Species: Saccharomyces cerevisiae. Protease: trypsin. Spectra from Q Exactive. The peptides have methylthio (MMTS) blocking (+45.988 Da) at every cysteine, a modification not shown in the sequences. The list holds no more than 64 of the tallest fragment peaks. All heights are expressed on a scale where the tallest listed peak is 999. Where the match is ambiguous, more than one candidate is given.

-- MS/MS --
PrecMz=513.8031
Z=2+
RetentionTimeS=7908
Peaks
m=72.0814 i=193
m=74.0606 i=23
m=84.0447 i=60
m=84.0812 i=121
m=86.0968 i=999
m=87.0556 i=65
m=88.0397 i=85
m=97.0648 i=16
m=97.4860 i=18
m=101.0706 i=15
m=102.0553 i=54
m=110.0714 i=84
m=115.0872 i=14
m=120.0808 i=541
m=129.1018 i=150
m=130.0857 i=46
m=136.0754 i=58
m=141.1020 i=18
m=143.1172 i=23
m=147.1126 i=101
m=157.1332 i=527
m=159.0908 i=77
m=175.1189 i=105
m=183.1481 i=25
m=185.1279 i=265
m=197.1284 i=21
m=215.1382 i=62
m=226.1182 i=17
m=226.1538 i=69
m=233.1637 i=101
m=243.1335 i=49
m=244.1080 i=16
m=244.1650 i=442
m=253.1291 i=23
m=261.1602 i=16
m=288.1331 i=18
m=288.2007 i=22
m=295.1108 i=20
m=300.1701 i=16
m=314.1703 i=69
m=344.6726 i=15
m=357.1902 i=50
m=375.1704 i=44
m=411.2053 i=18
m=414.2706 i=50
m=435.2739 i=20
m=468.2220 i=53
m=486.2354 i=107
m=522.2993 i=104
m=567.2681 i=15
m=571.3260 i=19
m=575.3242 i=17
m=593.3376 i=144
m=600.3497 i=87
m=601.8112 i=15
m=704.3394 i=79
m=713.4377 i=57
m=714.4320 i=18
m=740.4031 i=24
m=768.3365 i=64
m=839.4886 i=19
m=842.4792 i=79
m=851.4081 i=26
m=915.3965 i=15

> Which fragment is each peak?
{"y1+": 147.1126, "y2+": 244.1650, "y4+": 414.2706, "y5+": 600.3497, "y6+": 713.4377, "y7+": 842.4792, "b2+": 185.1279, "b3+": 314.1703, "y1-H2O+": 129.1018, "y1-NH3+": 130.0857, "y2-H2O+": 226.1538, "a2+": 157.1332, "int(LE-CO)": 215.1382, "int(LE)": 243.1335, "int(WG)": 244.1080, "int(LW)": 300.1701, "int(LWG)": 357.1902, "int(ELWG)": 486.2354, "imm(E-H2O)": 84.0447, "imm(K-NH3)": 84.0812, "imm(L/I)": 86.0968, "imm(E)": 102.0553, "imm(W)": 159.0908}

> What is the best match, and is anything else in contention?
* ALELWGIPK (prob. 0.99)